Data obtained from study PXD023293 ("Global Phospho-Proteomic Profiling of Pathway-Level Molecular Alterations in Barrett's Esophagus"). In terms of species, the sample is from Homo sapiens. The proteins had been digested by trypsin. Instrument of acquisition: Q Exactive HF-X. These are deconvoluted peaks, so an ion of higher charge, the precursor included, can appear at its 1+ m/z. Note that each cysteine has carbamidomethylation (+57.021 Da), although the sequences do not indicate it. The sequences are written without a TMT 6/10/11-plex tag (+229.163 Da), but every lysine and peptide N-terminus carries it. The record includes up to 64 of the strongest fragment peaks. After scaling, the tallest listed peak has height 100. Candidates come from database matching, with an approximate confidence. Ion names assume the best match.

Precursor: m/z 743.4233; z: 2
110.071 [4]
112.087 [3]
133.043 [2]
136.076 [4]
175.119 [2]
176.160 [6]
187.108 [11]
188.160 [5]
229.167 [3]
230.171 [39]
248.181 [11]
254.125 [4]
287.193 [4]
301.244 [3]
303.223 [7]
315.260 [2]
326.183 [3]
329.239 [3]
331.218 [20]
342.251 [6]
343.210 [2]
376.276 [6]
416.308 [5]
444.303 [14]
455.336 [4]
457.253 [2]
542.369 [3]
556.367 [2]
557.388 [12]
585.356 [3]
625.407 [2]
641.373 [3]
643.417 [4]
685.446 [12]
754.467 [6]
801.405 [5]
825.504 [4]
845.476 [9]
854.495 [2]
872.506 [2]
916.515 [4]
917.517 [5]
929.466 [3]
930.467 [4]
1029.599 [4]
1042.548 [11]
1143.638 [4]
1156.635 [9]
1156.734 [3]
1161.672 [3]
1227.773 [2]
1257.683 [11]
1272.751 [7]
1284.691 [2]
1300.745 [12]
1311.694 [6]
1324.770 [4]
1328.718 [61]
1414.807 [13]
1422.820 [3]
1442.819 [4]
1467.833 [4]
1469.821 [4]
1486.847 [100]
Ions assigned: 230.171 (intact tag), 331.218 (b1+), 444.303 (b2+), 557.388 (b3+), 685.446 (b4+), 1042.548 (y9+), 187.108 (y2+), 845.476 (b5+), 303.223 (a1+), 416.308 (a2+), 801.405 (y7+), 1143.638 (b8+), 916.515 (b6+), 1029.599 (b7+), 326.183 (y3-NH3+), 641.373 (y6+), 929.466 (y8+), 112.087 (immonium R-NH3), 133.043 (immonium C(cam)), 343.210 (y3+), 457.253 (y4+)
Suggested sequence: TILQCALNRPA
Estimated probability: 99%
PTMs: only the fixed ones
Elemental formula: C61[13C]4H113N18[15N]O18S
Precursor error: -1.1 ppm
Bond coverage: 9 of 10
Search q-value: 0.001
Protein match: Annexin A7 (ANXA7, P20073)
Species: Homo sapiens
Order not shown by the fragments: P10-A11